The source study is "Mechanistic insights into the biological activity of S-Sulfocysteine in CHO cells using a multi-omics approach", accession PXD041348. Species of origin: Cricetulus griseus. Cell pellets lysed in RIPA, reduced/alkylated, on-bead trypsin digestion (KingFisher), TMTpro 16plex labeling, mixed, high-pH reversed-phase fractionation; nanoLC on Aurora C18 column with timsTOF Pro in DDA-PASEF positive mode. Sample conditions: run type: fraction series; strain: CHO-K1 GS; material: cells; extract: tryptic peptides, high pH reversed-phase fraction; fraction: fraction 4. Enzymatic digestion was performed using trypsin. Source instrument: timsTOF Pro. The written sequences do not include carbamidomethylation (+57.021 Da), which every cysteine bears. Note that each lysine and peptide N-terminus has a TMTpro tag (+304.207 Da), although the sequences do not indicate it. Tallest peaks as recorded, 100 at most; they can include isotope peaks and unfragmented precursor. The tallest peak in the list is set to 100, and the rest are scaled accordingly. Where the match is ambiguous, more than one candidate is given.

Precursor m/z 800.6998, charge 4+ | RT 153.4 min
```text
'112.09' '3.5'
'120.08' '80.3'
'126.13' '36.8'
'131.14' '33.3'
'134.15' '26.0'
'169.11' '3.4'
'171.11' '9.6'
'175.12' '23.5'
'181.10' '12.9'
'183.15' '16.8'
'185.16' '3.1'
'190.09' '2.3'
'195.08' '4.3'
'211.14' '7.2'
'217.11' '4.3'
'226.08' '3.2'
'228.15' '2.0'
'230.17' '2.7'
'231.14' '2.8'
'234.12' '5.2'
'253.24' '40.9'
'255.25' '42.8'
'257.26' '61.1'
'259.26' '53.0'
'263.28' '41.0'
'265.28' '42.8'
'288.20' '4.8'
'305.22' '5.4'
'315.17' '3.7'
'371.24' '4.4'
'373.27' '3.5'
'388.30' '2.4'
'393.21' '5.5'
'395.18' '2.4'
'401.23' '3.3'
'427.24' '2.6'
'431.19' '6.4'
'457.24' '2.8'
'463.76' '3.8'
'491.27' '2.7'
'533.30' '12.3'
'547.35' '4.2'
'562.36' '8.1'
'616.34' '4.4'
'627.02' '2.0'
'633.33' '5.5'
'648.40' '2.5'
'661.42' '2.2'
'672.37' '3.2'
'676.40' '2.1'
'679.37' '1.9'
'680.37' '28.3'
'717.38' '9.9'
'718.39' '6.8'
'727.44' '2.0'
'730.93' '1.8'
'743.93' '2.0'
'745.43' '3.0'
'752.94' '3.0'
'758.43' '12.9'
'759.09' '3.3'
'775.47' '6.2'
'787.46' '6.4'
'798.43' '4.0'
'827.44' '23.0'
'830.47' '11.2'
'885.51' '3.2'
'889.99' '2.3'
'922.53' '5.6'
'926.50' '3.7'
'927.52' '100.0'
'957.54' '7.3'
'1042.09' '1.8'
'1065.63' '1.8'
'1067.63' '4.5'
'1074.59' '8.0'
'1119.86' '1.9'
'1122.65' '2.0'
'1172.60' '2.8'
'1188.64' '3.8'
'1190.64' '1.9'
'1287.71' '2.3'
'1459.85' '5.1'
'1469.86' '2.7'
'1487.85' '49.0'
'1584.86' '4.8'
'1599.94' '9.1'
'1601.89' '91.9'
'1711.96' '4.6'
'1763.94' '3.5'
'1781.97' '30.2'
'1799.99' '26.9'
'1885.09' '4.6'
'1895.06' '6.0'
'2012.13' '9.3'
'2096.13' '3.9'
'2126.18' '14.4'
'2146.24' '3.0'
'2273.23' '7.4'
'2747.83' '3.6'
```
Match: NNFFVEKNPTIVNFPITNVDLR [high, 99%]
Calculated monoisotopic mass: 3198.7687 Da
Backbone bonds with an ion: 16 of 21
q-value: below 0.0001
Species: Cricetulus griseus
Precursor neutral mass: 3198.770 Da
Fragment assignments: R-NH3 immonium = 112.09; F immonium = 120.08; tag reporter = 126.13; tag reporter = 131.14; tag reporter = 134.15; y1 = 175.12; y2 = 288.20; b2 = 533.30; internal-KN = 547.35; y5 = 616.34; internal-PTIVNF = 672.37; internal-EKN = 676.40; b3 = 680.37; y6 = 717.38; y6 13C = 718.39; internal-VEKN = 775.47; b4 = 827.44; y7 = 830.47; b5 = 926.50; y8 = 927.52; y9 = 1074.59; y10 = 1188.64; y11 = 1287.71; a7 = 1459.85; b7 = 1487.85; b8-NH3 = 1584.86; b8 = 1601.89; b10-H2O = 1781.97; b10 = 1799.99; b11-H2O = 1895.06; b12 = 2012.13; b13 = 2126.18; b14 = 2273.23